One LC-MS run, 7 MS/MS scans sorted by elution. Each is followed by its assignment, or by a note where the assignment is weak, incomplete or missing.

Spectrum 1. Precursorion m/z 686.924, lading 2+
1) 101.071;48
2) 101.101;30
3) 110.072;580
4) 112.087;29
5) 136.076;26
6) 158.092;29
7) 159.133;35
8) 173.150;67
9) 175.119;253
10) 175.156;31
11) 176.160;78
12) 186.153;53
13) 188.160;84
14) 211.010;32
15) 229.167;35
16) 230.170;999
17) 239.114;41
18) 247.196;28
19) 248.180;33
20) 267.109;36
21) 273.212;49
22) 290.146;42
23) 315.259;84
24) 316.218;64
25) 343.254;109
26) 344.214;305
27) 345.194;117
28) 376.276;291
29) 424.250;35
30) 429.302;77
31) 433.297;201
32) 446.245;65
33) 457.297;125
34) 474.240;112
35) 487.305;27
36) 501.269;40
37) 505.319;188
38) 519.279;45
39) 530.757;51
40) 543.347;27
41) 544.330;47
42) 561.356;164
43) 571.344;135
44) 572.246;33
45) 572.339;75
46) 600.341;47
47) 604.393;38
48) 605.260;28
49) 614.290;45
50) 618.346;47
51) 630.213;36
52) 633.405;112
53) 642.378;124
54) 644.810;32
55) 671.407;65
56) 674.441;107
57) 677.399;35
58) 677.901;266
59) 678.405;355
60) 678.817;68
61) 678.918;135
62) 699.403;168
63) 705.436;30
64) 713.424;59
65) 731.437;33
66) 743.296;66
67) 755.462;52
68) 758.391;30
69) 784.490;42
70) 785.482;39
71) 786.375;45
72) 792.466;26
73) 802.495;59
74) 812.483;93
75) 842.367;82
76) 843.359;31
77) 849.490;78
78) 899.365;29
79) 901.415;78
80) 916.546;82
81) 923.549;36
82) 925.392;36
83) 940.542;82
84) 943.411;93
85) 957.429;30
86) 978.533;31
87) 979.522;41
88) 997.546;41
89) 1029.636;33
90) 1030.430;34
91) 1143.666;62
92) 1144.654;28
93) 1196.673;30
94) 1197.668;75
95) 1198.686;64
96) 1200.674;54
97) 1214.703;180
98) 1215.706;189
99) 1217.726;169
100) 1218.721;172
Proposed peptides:
1) [TMT6plex]-NLNQLQGK[TMT6plex]: fairly confident
Modified residues: a TMT 6/10/11-plex tag on the N-terminus and a TMT 6/10/11-plex tag on K8; Explained intensity: 39%; Cleavages seen: 7 of 7
Explained peaks: Imm-Q (101.07) | whole tag (230.17) | a1 (316.22) | b1 (344.21) | y1 (376.28) | a2 (429.30) | y2 (433.30) | b2 (457.30) | a3 (543.35) | y3-17 (544.33) | y3 (561.36) | b3 (571.34) | a4 (671.41) | y4 (674.44) | parent-17(2+) (678.41) | b4 (699.40) | a5 (784.49) | y5 (802.50) | b5 (812.48) | y6 (916.55) | b6 (940.54) | y7 (1029.64)

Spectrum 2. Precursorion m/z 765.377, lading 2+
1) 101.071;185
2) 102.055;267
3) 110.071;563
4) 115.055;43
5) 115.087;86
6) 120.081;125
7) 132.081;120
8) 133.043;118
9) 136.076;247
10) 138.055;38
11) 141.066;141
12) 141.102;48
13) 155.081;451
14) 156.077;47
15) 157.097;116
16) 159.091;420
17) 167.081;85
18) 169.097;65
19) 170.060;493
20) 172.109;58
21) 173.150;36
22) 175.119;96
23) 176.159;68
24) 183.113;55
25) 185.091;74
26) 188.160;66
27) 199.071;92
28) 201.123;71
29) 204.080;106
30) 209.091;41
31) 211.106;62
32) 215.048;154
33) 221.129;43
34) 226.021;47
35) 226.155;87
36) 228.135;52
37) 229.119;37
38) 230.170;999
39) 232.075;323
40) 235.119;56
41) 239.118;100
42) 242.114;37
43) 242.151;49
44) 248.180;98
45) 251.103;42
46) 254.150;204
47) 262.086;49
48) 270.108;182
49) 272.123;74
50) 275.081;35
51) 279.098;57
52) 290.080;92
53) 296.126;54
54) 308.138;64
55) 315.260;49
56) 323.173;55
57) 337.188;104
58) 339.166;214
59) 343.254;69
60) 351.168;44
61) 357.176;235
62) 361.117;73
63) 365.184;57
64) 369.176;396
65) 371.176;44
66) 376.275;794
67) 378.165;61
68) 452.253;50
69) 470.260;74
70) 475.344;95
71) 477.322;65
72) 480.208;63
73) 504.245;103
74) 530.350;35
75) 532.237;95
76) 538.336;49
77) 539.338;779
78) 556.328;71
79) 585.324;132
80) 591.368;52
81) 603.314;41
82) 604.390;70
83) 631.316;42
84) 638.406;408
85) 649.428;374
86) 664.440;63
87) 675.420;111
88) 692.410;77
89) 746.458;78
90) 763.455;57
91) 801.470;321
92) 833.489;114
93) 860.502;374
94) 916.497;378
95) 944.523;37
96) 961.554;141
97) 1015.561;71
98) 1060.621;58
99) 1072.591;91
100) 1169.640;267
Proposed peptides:
1) AC[Carbamidomethyl]EPGVDYVYK[TMT6plex]: confident
Modified residues: carbamidomethylation on C2 and a TMT 6/10/11-plex tag on K11; Explained intensity: 43%; Cleavages seen: 9 of 10
Explained peaks: Imm-E (102.06) | Imm-C(cam) (133.04) | Imm-Y (136.08) | a2 (204.08) | whole tag (230.17) | b2 (232.08) | internal PGV (254.15) | internal GVD (272.12) | b3 (361.12) | internal PGVD (369.18) | y1 (376.28) | internal VDY (378.17) | internal PGVDY (532.24) | y2 (539.34) | y8(2+) (585.32) | y3 (638.41) | y4 (801.47) | y5 (916.50) | y6 (1015.56) | y7 (1072.59) | y8 (1169.64)

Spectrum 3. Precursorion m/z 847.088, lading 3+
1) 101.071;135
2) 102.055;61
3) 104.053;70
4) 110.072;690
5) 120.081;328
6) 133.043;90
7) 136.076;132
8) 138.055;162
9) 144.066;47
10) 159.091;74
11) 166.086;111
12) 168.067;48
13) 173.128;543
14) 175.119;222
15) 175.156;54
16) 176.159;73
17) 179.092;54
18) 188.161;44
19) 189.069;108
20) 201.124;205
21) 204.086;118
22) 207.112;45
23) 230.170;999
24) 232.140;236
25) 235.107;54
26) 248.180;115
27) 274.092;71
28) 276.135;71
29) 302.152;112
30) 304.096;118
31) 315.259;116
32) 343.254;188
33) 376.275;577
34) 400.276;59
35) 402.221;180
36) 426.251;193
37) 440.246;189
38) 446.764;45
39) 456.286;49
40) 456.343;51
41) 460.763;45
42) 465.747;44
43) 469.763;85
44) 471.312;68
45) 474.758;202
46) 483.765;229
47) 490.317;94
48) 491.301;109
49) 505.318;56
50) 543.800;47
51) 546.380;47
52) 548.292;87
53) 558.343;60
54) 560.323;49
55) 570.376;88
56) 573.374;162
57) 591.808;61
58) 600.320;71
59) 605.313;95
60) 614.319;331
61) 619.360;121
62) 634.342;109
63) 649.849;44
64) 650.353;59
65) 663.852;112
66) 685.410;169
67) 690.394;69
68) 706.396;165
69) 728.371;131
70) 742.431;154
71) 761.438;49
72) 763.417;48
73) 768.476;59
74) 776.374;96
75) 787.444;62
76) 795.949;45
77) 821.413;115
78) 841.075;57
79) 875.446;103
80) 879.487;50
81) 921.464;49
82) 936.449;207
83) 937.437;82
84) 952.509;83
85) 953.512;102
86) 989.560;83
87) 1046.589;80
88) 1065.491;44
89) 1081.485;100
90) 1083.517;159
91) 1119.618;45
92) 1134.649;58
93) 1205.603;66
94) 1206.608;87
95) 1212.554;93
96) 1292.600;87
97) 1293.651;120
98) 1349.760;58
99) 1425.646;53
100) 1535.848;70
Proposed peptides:
1) [TMT6plex]-IINN[Deamidated]GHSFNVEFDDSQDK[TMT6plex] via the M+1 peak: fairly confident
Modified residues: a TMT 6/10/11-plex tag on the N-terminus, deamidation on N4 and a TMT 6/10/11-plex tag on K18; Explained intensity: 49%; Cleavages seen: 17 of 17
Explained peaks: Imm-Q (101.07) | Imm-E (102.06) | Imm-H (110.07) | Imm-F (120.08) | whole tag (230.17) | a1 (315.26) | b1 (343.25) | y1 (376.28) | b6(2+) (440.25) | b2 (456.34) | b7-18(2+) (474.76) | b7(2+) (483.77) | y2 (491.30) | b8-18(2+) (548.29) | b3 (570.38) | b9-18(2+) (605.31) | b9(2+) (614.32) | y3 (619.36) | b10(2+) (663.85) | b4 (685.41) | y4 (706.40) | b11(2+) (728.37) | b5 (742.43) | y5 (821.41) | parent-17(3+) (841.08) | b6 (879.49) | y6 (936.45) | y7-18 (1065.49) | y7 (1083.52) | y8 (1212.55) | y10 (1425.65)

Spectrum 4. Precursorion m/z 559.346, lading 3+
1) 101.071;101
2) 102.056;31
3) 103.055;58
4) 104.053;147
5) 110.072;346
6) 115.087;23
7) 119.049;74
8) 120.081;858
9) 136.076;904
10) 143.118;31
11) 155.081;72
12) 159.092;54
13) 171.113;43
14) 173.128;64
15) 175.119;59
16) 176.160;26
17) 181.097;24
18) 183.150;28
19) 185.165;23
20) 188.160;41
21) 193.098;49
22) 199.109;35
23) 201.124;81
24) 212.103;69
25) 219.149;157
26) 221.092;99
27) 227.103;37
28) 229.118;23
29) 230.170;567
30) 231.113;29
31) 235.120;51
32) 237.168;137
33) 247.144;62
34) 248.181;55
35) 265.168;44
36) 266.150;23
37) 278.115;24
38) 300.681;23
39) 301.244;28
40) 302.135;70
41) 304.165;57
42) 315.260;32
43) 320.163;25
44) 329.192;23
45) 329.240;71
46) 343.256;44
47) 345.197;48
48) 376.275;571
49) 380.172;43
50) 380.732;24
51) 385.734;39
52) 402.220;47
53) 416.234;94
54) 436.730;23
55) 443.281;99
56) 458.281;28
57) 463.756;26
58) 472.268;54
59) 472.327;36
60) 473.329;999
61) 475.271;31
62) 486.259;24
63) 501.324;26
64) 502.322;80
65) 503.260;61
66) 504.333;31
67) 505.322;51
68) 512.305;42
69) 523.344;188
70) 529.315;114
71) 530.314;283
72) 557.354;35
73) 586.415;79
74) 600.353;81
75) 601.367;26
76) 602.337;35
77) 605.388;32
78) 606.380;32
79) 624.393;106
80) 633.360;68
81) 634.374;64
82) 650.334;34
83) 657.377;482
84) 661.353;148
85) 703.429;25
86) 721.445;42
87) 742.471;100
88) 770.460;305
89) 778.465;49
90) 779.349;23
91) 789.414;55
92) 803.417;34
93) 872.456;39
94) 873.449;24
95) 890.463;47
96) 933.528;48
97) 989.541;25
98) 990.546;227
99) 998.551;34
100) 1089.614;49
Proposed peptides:
1) [TMT6plex]-DALAGIYGVIPK[TMT6plex] via the M+1 peak: confident
Modified residues: a TMT 6/10/11-plex tag on the N-terminus and a TMT 6/10/11-plex tag on K12; Explained intensity: 52%; Cleavages seen: 11 of 11
Explained peaks: Imm-Y (136.08) | internal GI-28 (143.12) | internal GI (171.11) | internal YG-28 (193.10) | internal YG (221.09) | whole tag (230.17) | y2(2+) (237.17) | internal YGV (320.16) | b1 (345.20) | y1 (376.28) | b2 (416.23) | y2 (473.33) | a3 (501.32) | b3 (529.32) | b3 isotope (530.31) | y3 (586.42) | b4 (600.35) | b5 (657.38) | a6 (742.47) | b6 (770.46) | b7 (933.53) | b8 (990.55) | b9 (1089.61)

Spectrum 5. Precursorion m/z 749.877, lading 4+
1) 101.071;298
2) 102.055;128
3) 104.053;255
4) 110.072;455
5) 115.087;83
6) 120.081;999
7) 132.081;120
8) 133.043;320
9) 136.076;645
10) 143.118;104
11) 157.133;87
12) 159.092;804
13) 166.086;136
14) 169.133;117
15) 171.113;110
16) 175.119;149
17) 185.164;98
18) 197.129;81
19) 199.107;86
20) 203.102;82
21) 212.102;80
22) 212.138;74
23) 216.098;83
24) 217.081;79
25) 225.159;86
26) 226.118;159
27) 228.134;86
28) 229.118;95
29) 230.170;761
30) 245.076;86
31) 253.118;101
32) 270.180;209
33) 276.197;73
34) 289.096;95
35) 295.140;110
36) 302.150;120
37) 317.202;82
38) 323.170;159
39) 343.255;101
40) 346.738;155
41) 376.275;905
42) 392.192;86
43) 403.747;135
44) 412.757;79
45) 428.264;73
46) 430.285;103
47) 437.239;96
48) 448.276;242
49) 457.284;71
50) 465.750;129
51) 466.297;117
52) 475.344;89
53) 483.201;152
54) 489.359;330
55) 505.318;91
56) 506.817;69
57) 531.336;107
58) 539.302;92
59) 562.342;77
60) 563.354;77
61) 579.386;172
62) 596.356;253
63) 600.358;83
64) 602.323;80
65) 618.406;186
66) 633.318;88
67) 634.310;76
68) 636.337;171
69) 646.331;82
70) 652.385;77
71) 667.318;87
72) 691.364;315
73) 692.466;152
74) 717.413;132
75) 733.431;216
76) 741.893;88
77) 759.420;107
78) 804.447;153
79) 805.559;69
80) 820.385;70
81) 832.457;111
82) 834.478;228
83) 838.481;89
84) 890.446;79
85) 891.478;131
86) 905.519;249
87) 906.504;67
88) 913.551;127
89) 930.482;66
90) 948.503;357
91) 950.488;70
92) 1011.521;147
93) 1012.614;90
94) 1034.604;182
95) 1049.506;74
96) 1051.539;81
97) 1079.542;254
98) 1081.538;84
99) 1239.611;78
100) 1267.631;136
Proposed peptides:
1) [TMT6plex]-SITC[Carbamidomethyl]ISGMWTEPPQ[Deamidated]C[Carbamidomethyl]IATDELK[TMT6plex]: tentative
2) [TMT6plex]-SITC[Carbamidomethyl]ISGMWTEPPQC[Carbamidomethyl]IATDELK[TMT6plex] via the M+1 peak: doubtful
Explained peaks for the first candidate: Imm-E (102.06) | Imm-M (104.05) | Imm-C(cam) (133.04) | Imm-W (159.09) | whole tag (230.17) | b1 (317.20) | y1 (376.28) | b2 (430.29) | y2 (489.36) | b3 (531.34) | y3 (618.41) | b4 (691.36) | y4 (733.43) | b5 (804.45) | y5 (834.48) | b6 (891.48) | y6 (905.52) | b7-18 (930.48) | b7 (948.50) | b8 (1079.54)

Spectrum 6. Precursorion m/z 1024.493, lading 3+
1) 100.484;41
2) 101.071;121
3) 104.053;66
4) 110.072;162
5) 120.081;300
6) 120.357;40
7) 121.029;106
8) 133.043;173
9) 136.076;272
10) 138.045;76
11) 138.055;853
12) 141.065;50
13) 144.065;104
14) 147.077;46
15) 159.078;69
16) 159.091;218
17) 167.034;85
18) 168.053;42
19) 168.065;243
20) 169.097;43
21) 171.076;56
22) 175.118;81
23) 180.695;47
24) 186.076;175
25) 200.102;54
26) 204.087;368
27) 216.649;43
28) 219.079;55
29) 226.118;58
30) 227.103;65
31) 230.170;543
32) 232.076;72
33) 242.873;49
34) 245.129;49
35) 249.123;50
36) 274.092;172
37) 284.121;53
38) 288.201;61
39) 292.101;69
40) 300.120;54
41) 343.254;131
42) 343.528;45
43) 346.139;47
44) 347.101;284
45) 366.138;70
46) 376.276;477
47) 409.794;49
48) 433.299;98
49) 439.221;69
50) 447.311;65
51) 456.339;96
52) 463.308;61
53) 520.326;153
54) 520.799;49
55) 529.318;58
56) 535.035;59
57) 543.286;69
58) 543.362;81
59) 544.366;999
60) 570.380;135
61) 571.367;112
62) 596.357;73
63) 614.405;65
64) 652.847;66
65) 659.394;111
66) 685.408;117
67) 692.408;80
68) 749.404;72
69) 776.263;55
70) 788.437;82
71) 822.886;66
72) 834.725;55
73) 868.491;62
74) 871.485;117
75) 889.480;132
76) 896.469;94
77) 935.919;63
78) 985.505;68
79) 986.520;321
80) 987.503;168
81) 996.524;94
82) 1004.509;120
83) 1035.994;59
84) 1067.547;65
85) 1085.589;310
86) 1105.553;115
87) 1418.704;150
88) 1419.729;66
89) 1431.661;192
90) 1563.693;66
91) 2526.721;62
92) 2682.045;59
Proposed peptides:
1) [TMT6plex]-LLNN[Deamidated]WDVC[Carbamidomethyl]ADMVGTFTDTEDPAK[TMT6plex]: leaning
2) [TMT6plex]-LLN[Deamidated]NWDVC[Carbamidomethyl]ADMVGTFTDTEDPAK[TMT6plex]: doubtful
Explained peaks for the first candidate: Imm-M (104.05) | Imm-F (120.08) | Imm-C(cam) (133.04) | Imm-W (159.09) | whole tag (230.17) | internal DPA (284.12) | b1 (343.25) | internal C[Carbamidomethyl]AD (347.10) | y1 (376.28) | y2 (447.31) | b2 (456.34) | y3 (544.37) | b3 (570.38) | y4 (659.39) | b4 (685.41) | y5 (788.44) | b5 (871.49) | y6 (889.48) | b6 (986.52) | y7 (1004.51) | b7 (1085.59) | y8 (1105.55) | b10 (1431.66)

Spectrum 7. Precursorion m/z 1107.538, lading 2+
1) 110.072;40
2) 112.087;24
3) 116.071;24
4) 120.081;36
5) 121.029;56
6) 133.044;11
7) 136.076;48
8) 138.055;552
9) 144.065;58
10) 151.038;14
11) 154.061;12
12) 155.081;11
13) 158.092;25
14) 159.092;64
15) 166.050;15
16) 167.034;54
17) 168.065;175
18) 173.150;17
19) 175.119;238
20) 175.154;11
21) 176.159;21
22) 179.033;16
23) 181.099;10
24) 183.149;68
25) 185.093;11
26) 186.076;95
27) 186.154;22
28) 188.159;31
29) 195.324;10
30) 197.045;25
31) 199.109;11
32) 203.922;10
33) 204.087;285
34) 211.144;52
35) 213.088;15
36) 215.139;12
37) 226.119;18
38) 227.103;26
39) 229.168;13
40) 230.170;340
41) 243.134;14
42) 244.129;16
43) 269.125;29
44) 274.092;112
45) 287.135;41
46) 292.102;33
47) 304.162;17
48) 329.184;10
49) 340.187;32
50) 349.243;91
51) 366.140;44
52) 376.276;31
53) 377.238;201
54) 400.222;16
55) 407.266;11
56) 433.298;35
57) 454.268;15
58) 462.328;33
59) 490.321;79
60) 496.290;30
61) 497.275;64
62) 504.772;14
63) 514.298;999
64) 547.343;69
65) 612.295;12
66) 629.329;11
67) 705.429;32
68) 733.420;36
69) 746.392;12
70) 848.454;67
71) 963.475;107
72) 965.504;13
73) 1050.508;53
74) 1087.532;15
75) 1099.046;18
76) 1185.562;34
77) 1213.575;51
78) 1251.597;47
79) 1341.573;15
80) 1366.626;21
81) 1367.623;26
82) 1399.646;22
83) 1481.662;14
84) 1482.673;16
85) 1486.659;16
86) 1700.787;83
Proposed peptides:
1) [TMT6plex]-FLGWDDSYWSVDPLER: confident
Modified residues: a TMT 6/10/11-plex tag on the N-terminus; Explained intensity: 61%; Cleavages seen: 14 of 15
Explained peaks: Imm-R-17 (112.09) | Imm-F (120.08) | Imm-Y (136.08) | y1-17 (158.09) | Imm-W (159.09) | y1 (175.12) | internal PL-28 (183.15) | internal DP-28 (185.09) | internal PL (211.14) | internal DP (213.09) | internal LE-28 (215.14) | whole tag (230.17) | internal LE (243.13) | y2-17 (287.14) | y2 (304.16) | internal PLE (340.19) | a1 (349.24) | b1 (377.24) | y3-17 (400.22) | a2 (462.33) | b2 (490.32) | y4-18 (496.29) | y4-17 (497.28) | y4 (514.30) | b3 (547.34) | y5-17 (612.30) | y5 (629.33) | a4 (705.43) | b4 (733.42) | b5 (848.45) | b6 (963.48) | b7 (1050.51) | b8 (1213.58) | y10 (1251.60) | y11 (1366.63) | y11 isotope (1367.62) | b9 (1399.65) | y12 (1481.66) | y12 isotope (1482.67) | b10 (1486.66) | b12 (1700.79)

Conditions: Taxon: Canis lupus familiaris. CSF proteins (35 µg) reduced, alkylated, acetone-precipitated, trypsin-digested, TMT sixplex labelled with pooled internal standard; nanoLC on 50 cm PepMap C18, 120 min gradient, Q Exactive Plus positive mode DDA Top8 with HCD. Experimental condition: material: cerebrospinal fluid. The digest was prepared with trypsin. Instrument: Q Exactive Plus.